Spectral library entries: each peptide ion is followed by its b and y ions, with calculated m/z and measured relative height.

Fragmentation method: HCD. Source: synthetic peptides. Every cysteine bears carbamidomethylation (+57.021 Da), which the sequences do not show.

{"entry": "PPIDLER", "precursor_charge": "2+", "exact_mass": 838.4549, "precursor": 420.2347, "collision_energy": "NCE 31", "mz_array": [175.119,195.113,304.162,371.708,417.246,423.224,532.273,536.308,645.357,665.350,742.409], "intensity_array": [12.0,2.0,2.0,62.0,19.0,4.0,42.0,1.0,32.0,2.0,100.0], "assignment": ["y1","b2","y2","y6^2","y3","b4","y4","b5","y5","b6","y6"]}

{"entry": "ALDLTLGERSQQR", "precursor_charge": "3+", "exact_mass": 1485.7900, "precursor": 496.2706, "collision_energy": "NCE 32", "mz_array": [175.119,185.128,300.155,337.688,430.720,487.262,518.268,537.786,594.328,651.842,708.384], "intensity_array": [3.0,9.0,6.0,2.0,5.0,7.0,1.0,20.0,30.0,100.0,6.0], "assignment": ["y1","b2","b3","y5^2","y7^2","y8^2","y4","y9^2","y10^2","y11^2","y12^2"]}

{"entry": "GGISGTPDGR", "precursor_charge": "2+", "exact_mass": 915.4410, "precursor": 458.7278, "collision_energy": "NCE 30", "mz_array": [115.050,175.119,228.134,232.140,315.166,347.167,444.220,545.268,602.289,689.321], "intensity_array": [1.0,2.0,13.0,32.0,10.0,2.0,31.0,10.0,46.0,100.0], "assignment": ["b2","y1","b3","y2","b4","y3","y4","y5","y6","y7"]}

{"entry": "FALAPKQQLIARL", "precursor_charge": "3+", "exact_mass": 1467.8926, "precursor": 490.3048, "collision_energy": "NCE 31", "mz_array": [132.102,219.113,288.203,332.197,359.240,472.324,485.314,533.840,569.359,585.408,625.901,661.419,713.467,841.525,884.499,969.620,1066.673], "intensity_array": [7.0,38.0,2.0,10.0,10.0,16.0,15.0,100.0,43.0,9.0,31.0,17.0,12.0,21.0,2.0,5.0,8.0], "assignment": ["y1","b2","y2","b3","y3","y4","y8^2","y9^2","y10^2","y5","y11^2","y12^2","y6","y7","b8","y8","y9"]}

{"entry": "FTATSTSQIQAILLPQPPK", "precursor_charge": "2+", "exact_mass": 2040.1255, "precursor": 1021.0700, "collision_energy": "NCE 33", "mz_array": [147.113,244.166,249.123,320.160,341.218,421.208,508.240,566.330,679.414,792.498,824.378,905.582,937.463,976.619,1104.678,1136.558,1217.762,1249.642,1345.820,1432.852,1533.900], "intensity_array": [3.0,8.0,6.0,2.0,100.0,5.0,1.0,62.0,19.0,15.0,1.0,13.0,4.0,14.0,22.0,2.0,13.0,3.0,6.0,7.0,4.0], "assignment": ["y1","y2","b2","b3","y3","b4","b5","y5","y6","y7","b8","y8","b9","y9","y10","b11","y11","b12","y12","y13","y14"]}

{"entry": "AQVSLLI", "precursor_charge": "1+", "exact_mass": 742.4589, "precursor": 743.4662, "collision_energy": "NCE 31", "mz_array": [200.103,245.186,299.171,386.203,499.287,544.370,612.372], "intensity_array": [100.0,23.0,36.0,21.0,19.0,3.0,9.0], "assignment": ["b2","y2","b3","b4","b5","y5","b6"]}

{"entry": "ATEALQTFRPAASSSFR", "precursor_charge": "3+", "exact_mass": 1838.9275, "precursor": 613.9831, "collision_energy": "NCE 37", "mz_array": [173.092,175.119,302.135,322.187,373.172,409.219,411.709,486.256,489.759,496.251,563.294,583.283,613.817,614.314,654.321,677.847,725.358,734.389,769.907,822.410,834.429,884.952], "intensity_array": [36.0,32.0,26.0,5.0,11.0,3.0,5.0,2.0,10.0,4.0,20.0,8.0,59.0,65.0,8.0,96.0,11.0,75.0,100.0,69.0,84.0,7.0], "assignment": ["b2","y1","b3","y2","b4","y3","y8^2","b5","y9^2","y4","y10^2","y5","y11^2","b6","y6","y12^2","y7","y13^2","y14^2","y8","y15^2","y16^2"]}